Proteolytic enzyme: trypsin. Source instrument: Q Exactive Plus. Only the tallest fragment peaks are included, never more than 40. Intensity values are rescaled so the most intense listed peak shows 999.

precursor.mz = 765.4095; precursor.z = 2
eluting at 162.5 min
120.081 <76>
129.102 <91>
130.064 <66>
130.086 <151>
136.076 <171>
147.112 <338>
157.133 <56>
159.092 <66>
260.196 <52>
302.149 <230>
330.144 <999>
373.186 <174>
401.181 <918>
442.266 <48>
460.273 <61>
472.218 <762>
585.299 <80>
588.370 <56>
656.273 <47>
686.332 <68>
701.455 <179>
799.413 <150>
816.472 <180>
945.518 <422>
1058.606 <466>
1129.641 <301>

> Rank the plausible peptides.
{"[Gln->pyro-Glu]-QFAAALEDLKEAIK": "probable, 90%"}

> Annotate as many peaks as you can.
147.112 y1; 260.196 y2; 460.273 y4; 588.370 y5; 701.455 y6; 816.472 y7; 945.518 y8; 1058.606 y9; 1129.641 y10; 330.144 b3; 401.181 b4; 472.218 b5; 585.299 b6; 129.102 y1-H2O; 130.086 y1-NH3; 442.266 y4-H2O; 302.149 a3; 373.186 a4; 120.081 imm F

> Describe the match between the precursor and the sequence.
From the calculated m/z, 765.4141, an error of -6.1 ppm follows.